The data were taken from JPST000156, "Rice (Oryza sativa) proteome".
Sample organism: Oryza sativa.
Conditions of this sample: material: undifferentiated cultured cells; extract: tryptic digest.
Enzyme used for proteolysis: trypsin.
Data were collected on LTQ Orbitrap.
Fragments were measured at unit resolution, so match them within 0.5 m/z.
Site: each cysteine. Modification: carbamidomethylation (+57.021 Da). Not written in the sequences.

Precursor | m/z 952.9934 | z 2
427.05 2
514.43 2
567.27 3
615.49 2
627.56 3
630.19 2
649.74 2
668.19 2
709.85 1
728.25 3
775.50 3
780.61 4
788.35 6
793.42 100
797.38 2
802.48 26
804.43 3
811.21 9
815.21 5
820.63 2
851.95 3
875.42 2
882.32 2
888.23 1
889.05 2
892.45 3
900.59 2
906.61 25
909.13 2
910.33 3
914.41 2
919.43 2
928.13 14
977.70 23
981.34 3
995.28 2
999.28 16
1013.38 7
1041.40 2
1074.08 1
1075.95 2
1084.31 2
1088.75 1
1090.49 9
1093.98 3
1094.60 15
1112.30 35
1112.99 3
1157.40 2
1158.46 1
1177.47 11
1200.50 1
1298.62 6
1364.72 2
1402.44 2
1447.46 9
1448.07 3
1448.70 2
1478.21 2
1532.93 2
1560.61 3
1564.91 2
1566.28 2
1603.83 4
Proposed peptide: AMVPTDLSIAIPEGTYAR (prob. 99%)
Chemical formula: C84H137N21O27S; Calculated monoisotopic mass: 1903.9713 Da; Bond coverage: 8 of 17
Labelled peaks:
m/z 793.42: y7
m/z 1112.30: b11
m/z 802.48: y15^2
m/z 906.61: y8
m/z 977.70: y9
m/z 999.28: b10
m/z 1094.60: b11-H2O
m/z 928.13: b9
m/z 1177.47: y11
m/z 1090.49: y10
m/z 815.21: b8
m/z 1603.83: y15
m/z 728.25: b7
m/z 567.27: y5
m/z 981.34: b10-H2O
m/z 851.95: y16^2
m/z 910.33: b9-H2O